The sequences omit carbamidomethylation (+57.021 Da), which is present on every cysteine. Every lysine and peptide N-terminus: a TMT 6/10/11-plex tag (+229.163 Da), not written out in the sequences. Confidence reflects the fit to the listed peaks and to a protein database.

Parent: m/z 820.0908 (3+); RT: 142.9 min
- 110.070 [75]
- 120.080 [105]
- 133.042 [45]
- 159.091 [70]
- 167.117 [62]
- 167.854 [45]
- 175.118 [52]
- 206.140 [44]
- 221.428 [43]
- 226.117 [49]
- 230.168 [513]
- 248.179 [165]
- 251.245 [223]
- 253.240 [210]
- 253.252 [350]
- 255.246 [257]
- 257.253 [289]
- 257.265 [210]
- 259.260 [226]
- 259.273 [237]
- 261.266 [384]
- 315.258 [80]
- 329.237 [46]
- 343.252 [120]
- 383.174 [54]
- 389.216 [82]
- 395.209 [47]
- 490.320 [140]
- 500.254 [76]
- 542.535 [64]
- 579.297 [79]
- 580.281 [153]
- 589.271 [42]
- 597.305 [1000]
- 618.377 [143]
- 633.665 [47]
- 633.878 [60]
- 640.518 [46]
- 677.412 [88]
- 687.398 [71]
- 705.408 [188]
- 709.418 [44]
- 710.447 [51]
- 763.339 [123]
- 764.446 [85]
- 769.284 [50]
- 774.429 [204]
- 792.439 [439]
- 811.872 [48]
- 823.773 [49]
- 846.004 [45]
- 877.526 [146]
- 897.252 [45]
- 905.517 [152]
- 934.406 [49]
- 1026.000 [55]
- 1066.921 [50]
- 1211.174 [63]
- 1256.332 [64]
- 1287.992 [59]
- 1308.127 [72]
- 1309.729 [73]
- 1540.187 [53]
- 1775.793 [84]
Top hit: LFQSSIPPPPMGPAPDPPGGNR
Posterior probability: 90%
Monoisotopic mass: 2457.2678 Da; Mass error: -7.0 ppm; Intensity explained: 47%; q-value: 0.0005; Organism: Mytilus galloprovincialis; Neutral mass: 2457.251 Da
Fragment assignments: 175.118 y1; 500.254 y5; 597.305 y6; 343.252 b1; 490.320 b2; 618.377 b3; 705.408 b4; 792.439 b5; 905.517 b6; 580.281 y6-NH3; 687.398 b4-H2O; 774.429 b5-H2O; 315.258 a1; 677.412 a4; 764.446 a5; 877.526 a6; 226.117 internal-GPA; 383.174 internal-PPMG; 389.216 internal-PPPP; 120.080 imm. F; 230.168 whole tag

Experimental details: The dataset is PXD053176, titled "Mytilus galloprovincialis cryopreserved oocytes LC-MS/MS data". organism=Mytilus galloprovincialis. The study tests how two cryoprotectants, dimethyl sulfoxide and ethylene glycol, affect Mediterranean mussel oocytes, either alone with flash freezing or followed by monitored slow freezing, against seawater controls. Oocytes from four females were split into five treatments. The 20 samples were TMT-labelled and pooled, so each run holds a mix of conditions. Sample details: material: oocytes; multiplexed conditions: seawater control, DMSO 1.5 M, ethylene glycol 1.5 M, each cryoprotectant with flash freezing or monitored slow freezing; fraction: 7. Enzyme used for proteolysis: trypsin. For these measurements the instrument was LTQ Orbitrap Elite.